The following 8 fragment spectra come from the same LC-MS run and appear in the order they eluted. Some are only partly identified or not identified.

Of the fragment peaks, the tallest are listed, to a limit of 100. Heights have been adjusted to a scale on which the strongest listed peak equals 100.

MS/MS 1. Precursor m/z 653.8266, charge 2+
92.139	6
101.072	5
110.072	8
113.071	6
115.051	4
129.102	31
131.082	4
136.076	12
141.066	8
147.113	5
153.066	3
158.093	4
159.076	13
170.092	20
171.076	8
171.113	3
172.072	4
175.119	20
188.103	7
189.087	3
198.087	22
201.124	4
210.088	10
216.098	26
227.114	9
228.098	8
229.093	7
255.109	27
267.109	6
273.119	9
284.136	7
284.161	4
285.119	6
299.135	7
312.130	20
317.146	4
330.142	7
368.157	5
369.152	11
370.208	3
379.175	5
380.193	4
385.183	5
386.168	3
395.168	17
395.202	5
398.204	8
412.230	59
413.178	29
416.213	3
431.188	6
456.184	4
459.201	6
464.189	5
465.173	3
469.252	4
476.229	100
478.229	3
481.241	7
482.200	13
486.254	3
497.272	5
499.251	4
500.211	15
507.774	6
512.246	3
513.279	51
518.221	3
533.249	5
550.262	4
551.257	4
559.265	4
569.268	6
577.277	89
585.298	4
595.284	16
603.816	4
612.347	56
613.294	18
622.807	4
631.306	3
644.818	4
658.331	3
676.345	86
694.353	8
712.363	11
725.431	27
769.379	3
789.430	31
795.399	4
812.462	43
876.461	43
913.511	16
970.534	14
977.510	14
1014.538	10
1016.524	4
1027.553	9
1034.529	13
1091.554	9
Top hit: GGTGGTSLVTPGM[+15.9949]R
Reliability: highly likely
Theoretical neutral mass: 1305.6347 Da
Peak labels: 115.051 -> b2, 131.082 -> int. GT-CO, 141.066 -> int. GT-H2O, 158.093 -> y1-NH3, 159.076 -> int. GT, 171.076 -> int. TS-H2O, 175.119 -> y1, 188.103 -> a3, 189.087 -> int. TS, 198.087 -> b3-H2O, 201.124 -> int. SL, 216.098 -> b3, 255.109 -> b4-H2O, 273.119 -> b4, 312.130 -> b5-H2O, 317.146 -> int. TGGT, 330.142 -> b5, 379.175 -> y3, 412.230 -> y4-CH4SO, 413.178 -> b6-H2O, 431.188 -> b6, 459.201 -> y4-NH3, 476.229 -> y4, 500.211 -> b7-H2O, 513.279 -> y5-CH4SO, 518.221 -> b7, 559.265 -> y5-H2O, 577.277 -> y5, 612.347 -> y6-CH4SO, 613.294 -> b8-H2O, 631.306 -> b8, 644.818 -> precursor-H2O 2+, 658.331 -> y6-H2O, 676.345 -> y6, 712.363 -> b9-H2O, 725.431 -> y7-CH4SO, 789.430 -> y7, 812.462 -> y8-CH4SO, 876.461 -> y8, 913.511 -> y9-CH4SO, 970.534 -> y10-CH4SO, 977.510 -> y9, 1016.524 -> y10-H2O, 1027.553 -> y11-CH4SO, 1034.529 -> y10, 1091.554 -> y11

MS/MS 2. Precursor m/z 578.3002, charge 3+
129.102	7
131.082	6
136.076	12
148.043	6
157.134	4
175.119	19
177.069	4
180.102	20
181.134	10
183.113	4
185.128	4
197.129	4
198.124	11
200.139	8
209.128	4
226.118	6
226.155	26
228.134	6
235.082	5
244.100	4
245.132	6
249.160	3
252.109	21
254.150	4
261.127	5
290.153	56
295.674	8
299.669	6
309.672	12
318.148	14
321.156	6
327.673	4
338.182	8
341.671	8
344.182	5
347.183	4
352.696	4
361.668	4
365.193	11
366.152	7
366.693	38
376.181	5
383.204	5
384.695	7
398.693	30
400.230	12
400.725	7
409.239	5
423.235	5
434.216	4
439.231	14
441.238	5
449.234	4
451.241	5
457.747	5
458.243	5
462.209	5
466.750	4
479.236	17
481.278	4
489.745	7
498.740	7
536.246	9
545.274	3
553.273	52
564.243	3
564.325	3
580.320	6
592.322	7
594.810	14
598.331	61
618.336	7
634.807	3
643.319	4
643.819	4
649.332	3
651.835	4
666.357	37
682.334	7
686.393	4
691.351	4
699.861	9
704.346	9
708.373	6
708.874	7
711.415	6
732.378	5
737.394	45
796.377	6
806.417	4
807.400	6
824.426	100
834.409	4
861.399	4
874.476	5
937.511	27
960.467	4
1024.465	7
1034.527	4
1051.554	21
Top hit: [+57.0215]-M[+15.9949]IINHNISALNTYR
Reliability: more likely than not
Peak labels: 136.076 -> imm Y, 157.134 -> int. AL-CO, 175.119 -> y1, 177.069 -> a1, 185.128 -> int. AL, 200.139 -> int. IN-CO, 228.134 -> int. IN, 252.109 -> int. NH, 254.150 -> b2-CH4SO, 290.153 -> a2, 318.148 -> b2, 321.156 -> y2-NH3, 338.182 -> y2, 341.671 -> b5 2+, 365.193 -> int. INH, 366.152 -> int. NHN, 398.693 -> b6 2+, 439.231 -> y3, 479.236 -> int. INHN, 481.278 -> b4-CH4SO, 489.745 -> b8-H2O 2+, 536.246 -> y4-NH3, 545.274 -> b4, 553.273 -> y4, 594.810 -> y10 2+, 618.336 -> b5-CH4SO, 643.319 -> y11-NH3 2+, 643.819 -> y11-NH3 2+ 13C, 649.332 -> y5-NH3, 651.835 -> y11 2+, 666.357 -> y5, 682.334 -> b5, 699.861 -> y12-NH3 2+, 708.373 -> y12 2+, 708.874 -> y12 2+ 13C, 732.378 -> b6-CH4SO, 737.394 -> y6, 796.377 -> b6, 806.417 -> y7-H2O, 807.400 -> y7-NH3, 824.426 -> y7, 937.511 -> y8, 1034.527 -> y9-NH3, 1051.554 -> y9

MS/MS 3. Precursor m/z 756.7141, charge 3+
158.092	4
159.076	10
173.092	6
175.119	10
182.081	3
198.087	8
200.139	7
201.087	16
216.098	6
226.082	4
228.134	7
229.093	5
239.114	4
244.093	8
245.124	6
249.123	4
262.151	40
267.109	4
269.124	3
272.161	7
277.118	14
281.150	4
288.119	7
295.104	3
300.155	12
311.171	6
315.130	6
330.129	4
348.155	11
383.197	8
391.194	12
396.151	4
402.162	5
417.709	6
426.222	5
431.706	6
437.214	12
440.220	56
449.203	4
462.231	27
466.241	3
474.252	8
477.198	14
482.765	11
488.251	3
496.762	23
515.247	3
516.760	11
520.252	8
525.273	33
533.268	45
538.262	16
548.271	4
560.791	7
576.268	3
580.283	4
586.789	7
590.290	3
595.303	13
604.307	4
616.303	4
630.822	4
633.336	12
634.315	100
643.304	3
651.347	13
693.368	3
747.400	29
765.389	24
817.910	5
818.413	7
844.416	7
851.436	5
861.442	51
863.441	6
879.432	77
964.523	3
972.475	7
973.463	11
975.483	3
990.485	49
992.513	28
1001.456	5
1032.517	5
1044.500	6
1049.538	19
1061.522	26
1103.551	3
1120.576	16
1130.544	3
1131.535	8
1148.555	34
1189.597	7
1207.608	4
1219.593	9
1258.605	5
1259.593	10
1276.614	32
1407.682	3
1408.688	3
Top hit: [+57.0215]-LEHTINNLGASAENLTAAESR
Reliability: about even
Lower-ranked matches: LE[+57.0215]HTINNLGASAENLTAAESR (less likely); LEH[+57.0215]TINNLGASAENLTAAESR (less likely)
Positional isomers that this scan does not fully resolve.
Peak labels (first sequence): 158.092 -> y1-NH3, 159.076 -> int. AS, 173.092 -> int. TA, 175.119 -> y1, 198.087 -> int. GAS-H2O, 200.139 -> int. IN-CO, 201.087 -> int. AE, 216.098 -> int. GAS, 226.082 -> int. EN-H2O, 228.134 -> int. IN, 229.093 -> int. NN, 239.114 -> int. HT, 244.093 -> int. EN, 245.124 -> y2-NH3, 262.151 -> y2, 267.109 -> int. EH, 272.161 -> a2, 288.119 -> int. SAE, 300.155 -> b2, 315.130 -> int. AEN, 383.197 -> b6 2+, 391.194 -> y3, 402.162 -> int. SAEN, 431.706 -> b7-NH3 2+, 437.214 -> b3, 440.220 -> b7 2+, 462.231 -> y4, 466.241 -> int. HTIN, 488.251 -> b8-NH3 2+, 496.762 -> b8 2+, 516.760 -> b9-NH3 2+, 520.252 -> b4-H2O, 525.273 -> b9 2+, 533.268 -> y5, 538.262 -> b4, 560.791 -> b10 2+, 595.303 -> b11-H2O 2+, 604.307 -> b11 2+, 616.303 -> y6-H2O, 630.822 -> b12-H2O 2+, 633.336 -> b5-H2O, 634.315 -> y6, 651.347 -> b5, 747.400 -> y7, 765.389 -> b6, 817.910 -> b15 2+, 818.413 -> b15 2+ 13C, 844.416 -> y8-NH3, 851.436 -> a7, 861.442 -> y8, 879.432 -> b7, 964.523 -> a8, 972.475 -> y9-H2O, 973.463 -> y9-NH3, 975.483 -> b8-NH3, 990.485 -> y9, 992.513 -> b8, 1032.517 -> b9-NH3, 1044.500 -> y10-NH3, 1049.538 -> b9, 1061.522 -> y10, 1103.551 -> b10-NH3, 1120.576 -> b10, 1130.544 -> y11-H2O, 1131.535 -> y11-NH3, 1148.555 -> y11, 1189.597 -> b11-H2O, 1207.608 -> b11, 1219.593 -> y12, 1258.605 -> y13-H2O, 1259.593 -> y13-NH3, 1276.614 -> y13, 1407.682 -> b13, 1408.688 -> b13 13C

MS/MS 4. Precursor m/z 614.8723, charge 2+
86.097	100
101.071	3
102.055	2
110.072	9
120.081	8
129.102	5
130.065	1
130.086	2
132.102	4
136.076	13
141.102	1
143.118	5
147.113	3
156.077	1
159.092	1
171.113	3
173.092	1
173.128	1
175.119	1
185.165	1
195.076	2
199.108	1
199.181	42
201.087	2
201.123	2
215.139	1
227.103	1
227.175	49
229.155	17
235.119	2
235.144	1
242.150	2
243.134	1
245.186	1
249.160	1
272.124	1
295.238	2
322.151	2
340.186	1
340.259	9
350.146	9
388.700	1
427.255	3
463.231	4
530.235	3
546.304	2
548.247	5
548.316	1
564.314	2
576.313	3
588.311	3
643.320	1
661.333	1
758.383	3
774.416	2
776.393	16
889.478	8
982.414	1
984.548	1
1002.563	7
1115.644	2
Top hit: ILILPDHPTPL
Reliability: almost certain
Theoretical neutral mass: 1227.7227 Da
Peak labels: 86.097 -> imm L/I, 110.072 -> imm H, 132.102 -> y1, 171.113 -> int. PT-CO, 199.108 -> int. PT, 199.181 -> a2, 227.175 -> b2, 229.155 -> y2, 235.119 -> int. HP, 340.259 -> b3, 350.146 -> int. PDH, 388.700 -> y7 2+, 427.255 -> y4, 463.231 -> int. LPDH, 546.304 -> y5-H2O, 548.247 -> int. PDHPT, 564.314 -> y5, 661.333 -> y6-H2O, 758.383 -> y7-H2O, 776.393 -> y7, 889.478 -> y8, 984.548 -> y9-H2O, 1002.563 -> y9, 1115.644 -> y10

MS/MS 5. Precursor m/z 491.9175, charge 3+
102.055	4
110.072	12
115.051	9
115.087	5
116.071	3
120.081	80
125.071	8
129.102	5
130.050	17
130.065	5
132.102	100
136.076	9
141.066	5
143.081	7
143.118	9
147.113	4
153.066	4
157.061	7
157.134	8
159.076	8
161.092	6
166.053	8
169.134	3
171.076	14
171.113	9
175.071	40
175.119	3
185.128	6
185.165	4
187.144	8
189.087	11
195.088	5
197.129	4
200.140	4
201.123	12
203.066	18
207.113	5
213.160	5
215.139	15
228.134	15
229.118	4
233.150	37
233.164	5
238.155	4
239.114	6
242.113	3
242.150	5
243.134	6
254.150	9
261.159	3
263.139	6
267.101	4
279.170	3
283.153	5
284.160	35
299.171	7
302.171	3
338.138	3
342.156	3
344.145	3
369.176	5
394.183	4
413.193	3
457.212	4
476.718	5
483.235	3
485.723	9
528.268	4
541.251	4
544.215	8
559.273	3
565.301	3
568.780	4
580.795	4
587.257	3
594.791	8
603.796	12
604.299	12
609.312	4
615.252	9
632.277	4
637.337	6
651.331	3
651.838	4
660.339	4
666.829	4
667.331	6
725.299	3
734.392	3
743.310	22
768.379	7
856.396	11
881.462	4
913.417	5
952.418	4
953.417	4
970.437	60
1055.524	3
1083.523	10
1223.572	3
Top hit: DSFGHAQLGGLASTL
Reliability: almost certain
Theoretical neutral mass: 1472.7260 Da
Peak labels: 110.072 -> imm H, 115.051 -> int. GG, 120.081 -> imm F, 132.102 -> y1, 141.066 -> int. AS-H2O, 143.118 -> int. LG-CO, 157.134 -> int. LA-CO, 159.076 -> int. AS, 161.092 -> int. ST-CO, 171.076 -> int. ST-H2O, 171.113 -> int. LG, 175.071 -> a2, 185.128 -> int. LA, 189.087 -> int. ST, 195.088 -> int. GH, 203.066 -> b2, 215.139 -> y2-H2O, 228.134 -> int. LGG, 233.150 -> y2, 242.150 -> int. QL, 299.171 -> int. QLG, 302.171 -> y3-H2O, 342.156 -> int. FGH, 394.183 -> int. GHAQ, 413.193 -> int. FGHA, 457.212 -> b9 2+, 476.718 -> b10-H2O 2+, 485.723 -> b10 2+, 544.215 -> b5, 568.780 -> b12-H2O 2+, 587.257 -> a6, 615.252 -> b6, 725.299 -> b7-H2O, 743.310 -> b7, 856.396 -> b8, 913.417 -> b9, 953.417 -> b10-NH3, 970.437 -> b10, 1055.524 -> a11, 1083.523 -> b11, 1223.572 -> b13-H2O

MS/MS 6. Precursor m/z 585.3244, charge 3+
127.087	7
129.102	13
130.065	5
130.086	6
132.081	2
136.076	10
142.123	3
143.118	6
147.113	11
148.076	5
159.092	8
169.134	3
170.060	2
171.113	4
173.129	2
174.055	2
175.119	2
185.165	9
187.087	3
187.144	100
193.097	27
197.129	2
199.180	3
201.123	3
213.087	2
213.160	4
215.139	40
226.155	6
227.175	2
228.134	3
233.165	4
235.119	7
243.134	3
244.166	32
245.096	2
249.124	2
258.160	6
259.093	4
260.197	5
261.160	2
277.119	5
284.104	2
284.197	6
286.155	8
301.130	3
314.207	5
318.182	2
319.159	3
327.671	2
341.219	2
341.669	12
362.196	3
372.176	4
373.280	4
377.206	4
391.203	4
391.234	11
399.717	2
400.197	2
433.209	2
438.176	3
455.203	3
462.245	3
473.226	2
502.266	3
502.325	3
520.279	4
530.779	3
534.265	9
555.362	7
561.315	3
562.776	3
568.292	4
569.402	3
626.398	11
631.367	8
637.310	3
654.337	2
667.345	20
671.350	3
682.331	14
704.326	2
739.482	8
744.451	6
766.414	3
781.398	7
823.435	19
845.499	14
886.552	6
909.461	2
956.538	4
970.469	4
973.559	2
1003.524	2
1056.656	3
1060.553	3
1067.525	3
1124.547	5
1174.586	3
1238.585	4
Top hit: [+57.0215]-YPHLNVQTLEELLK
Reliability: about even
Lower-ranked matches: YPH[+57.0215]LNVQTLEELLK (less likely)
Positional isomers that this scan does not fully resolve.
Peak labels (first sequence): 129.102 -> y1-H2O, 130.086 -> y1-NH3, 136.076 -> imm Y, 147.113 -> y1, 187.144 -> y3 2+, 193.097 -> a1, 260.197 -> y2, 341.669 -> b5 2+, 372.176 -> int. LEE, 373.280 -> y3, 391.203 -> b6 2+, 455.203 -> b3, 462.245 -> int. PHLN, 473.226 -> int. TLEE, 502.325 -> y4, 561.315 -> int. PHLNV, 568.292 -> b4, 631.367 -> y5, 654.337 -> a5, 682.331 -> b5, 744.451 -> y6, 781.398 -> b6, 845.499 -> y7, 909.461 -> b7, 956.538 -> y8-NH3, 973.559 -> y8

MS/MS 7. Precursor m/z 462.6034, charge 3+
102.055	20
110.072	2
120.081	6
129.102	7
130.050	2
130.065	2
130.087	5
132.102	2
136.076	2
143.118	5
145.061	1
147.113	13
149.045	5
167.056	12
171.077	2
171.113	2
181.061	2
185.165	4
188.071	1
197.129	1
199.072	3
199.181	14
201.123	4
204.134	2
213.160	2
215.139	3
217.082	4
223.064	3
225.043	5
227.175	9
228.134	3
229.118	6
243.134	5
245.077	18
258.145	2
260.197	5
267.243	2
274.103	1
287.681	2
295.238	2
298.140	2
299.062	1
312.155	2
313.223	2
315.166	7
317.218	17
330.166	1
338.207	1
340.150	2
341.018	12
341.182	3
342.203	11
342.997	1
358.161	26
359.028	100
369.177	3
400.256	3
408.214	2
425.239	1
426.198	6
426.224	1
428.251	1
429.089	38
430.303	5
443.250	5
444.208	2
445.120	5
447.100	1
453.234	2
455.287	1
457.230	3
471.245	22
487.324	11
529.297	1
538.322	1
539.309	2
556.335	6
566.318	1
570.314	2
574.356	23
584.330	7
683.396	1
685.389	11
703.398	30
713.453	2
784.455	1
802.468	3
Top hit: LLN[+0.9840]ELVESGLGIK
Reliability: almost certain
Theoretical neutral mass: 1384.7813 Da
Peak labels: 102.055 -> imm E, 129.102 -> y1-H2O, 130.087 -> y1-NH3, 147.113 -> y1, 199.181 -> a2, 227.175 -> b2, 228.134 -> int. GLG, 258.145 -> int. SGL, 260.197 -> y2, 274.103 -> int. ESG, 287.681 -> y6 2+, 315.166 -> int. SGLG, 317.218 -> y3, 340.150 -> int. LN[+0.9840]E-H2O, 342.203 -> b3, 358.161 -> int. LN[+0.9840]E, 430.303 -> y4, 443.250 -> a4, 453.234 -> b4-H2O, 457.230 -> int. N[+0.9840]ELV, 471.245 -> b4, 487.324 -> y5, 556.335 -> a5, 566.318 -> b5-H2O, 574.356 -> y6, 584.330 -> b5, 683.396 -> b6, 685.389 -> y7-H2O, 703.398 -> y7, 784.455 -> y8-H2O, 802.468 -> y8

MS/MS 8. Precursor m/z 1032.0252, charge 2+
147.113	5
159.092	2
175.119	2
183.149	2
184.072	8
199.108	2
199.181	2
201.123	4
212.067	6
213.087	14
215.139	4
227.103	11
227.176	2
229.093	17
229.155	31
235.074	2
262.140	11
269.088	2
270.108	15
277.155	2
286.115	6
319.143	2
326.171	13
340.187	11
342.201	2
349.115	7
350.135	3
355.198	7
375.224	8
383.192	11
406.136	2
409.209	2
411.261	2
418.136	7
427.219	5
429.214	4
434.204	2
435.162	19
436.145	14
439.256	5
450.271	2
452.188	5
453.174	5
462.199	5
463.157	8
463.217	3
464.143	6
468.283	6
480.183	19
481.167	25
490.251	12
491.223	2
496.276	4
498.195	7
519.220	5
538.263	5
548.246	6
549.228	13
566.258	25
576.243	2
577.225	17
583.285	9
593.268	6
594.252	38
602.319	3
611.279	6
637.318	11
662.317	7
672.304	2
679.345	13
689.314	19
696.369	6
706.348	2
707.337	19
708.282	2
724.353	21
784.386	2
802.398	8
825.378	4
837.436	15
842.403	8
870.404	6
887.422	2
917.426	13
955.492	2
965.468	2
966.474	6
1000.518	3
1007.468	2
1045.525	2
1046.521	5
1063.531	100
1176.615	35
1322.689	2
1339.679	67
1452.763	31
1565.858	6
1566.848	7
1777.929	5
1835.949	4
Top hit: no peptide assigned

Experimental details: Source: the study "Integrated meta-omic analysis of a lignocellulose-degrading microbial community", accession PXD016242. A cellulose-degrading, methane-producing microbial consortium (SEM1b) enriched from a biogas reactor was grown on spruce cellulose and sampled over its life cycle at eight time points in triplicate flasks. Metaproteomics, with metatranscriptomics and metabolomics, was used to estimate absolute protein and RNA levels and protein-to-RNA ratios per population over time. Experimental condition: organism: SEM1b microbial consortium (Ruminiclostridium thermocellum, Coprothermobacter proteolyticus, Methanothermobacter thermautotrophicus and others); material: cells from culture; medium: spruce cellulose medium; time: 38 h. Digest: trypsin. Which instrument and fragmentation? Q Exactive and HCD.